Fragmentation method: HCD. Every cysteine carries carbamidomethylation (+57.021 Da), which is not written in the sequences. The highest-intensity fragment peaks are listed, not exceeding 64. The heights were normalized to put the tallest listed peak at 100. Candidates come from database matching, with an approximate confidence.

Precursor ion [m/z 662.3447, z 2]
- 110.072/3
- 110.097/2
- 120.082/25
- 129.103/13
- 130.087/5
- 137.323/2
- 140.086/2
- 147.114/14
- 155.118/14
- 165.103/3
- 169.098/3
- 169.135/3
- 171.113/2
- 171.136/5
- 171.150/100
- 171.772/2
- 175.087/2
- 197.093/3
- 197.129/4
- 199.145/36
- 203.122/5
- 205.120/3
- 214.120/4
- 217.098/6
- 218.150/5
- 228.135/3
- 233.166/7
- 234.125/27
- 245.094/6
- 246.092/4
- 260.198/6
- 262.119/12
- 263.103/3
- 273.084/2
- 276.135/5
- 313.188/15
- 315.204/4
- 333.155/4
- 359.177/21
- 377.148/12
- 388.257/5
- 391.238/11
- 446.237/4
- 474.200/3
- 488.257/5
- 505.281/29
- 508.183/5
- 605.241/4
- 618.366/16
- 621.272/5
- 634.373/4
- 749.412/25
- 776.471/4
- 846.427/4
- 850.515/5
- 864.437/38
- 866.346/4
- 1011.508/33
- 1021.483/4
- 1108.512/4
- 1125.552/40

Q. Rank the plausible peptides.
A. VVNFDMINMLK [near certain]

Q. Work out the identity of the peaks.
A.
- 171.150: a2
- 1125.552: y9
- 864.437: y7
- 199.145: b2
- 1011.508: y8
- 505.281: y4
- 234.125: internal NF-CO
- 120.082: immonium F
- 749.412: y6
- 359.177: internal MIN
- 618.366: y5
- 313.188: b3
- 147.114: y1
- 129.103: y1-H2O
- 262.119: internal NF
- 377.148: internal NFD
- 391.238: y3
- 260.198: y2
- 488.257: y4-NH3
- 130.087: y1-NH3
- 1108.512: y9-NH3
- 846.427: y7-H2O
- 214.120: internal VN
- 246.092: internal NM
- 474.200: internal DMIN
- 263.103: internal FD
- 228.135: internal IN

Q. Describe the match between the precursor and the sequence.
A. From the calculated m/z, 662.3436, an error of +1.6 ppm follows.